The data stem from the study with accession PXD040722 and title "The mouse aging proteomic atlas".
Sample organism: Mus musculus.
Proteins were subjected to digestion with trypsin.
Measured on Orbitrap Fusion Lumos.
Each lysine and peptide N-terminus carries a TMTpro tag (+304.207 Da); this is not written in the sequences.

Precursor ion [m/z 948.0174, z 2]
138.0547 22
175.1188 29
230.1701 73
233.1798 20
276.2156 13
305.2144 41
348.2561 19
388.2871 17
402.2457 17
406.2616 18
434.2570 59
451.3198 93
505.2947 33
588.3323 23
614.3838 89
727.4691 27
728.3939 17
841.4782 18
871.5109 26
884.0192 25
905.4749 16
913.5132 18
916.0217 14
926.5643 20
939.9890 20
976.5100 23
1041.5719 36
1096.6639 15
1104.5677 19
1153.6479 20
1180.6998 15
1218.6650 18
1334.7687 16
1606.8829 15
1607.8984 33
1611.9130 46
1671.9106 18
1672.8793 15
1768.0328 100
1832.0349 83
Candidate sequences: {"EAM[Oxidation]M[Oxidation]GLAQIYK": "60%", "EAM[Oxidation]M[Oxidation]GLAQLYK": "35%"}
Neutral mass: 1894.020 Da
Assigned peaks, assuming the first: 451.3198 (y1), 614.3838 (y2), 434.2570 (b1), 305.2144 (cleaved tag), 505.2947 (b2), 727.4691 (y3), 588.3323 (b3-CH4SO), 976.5100 (b7-CH4SO), 926.5643 (y5), 1104.5677 (b8-CH4SO), 406.2616 (a1), 905.4749 (b6-CH4SO), 1096.6639 (y7), 916.0217 (prec-CH4SO 2+)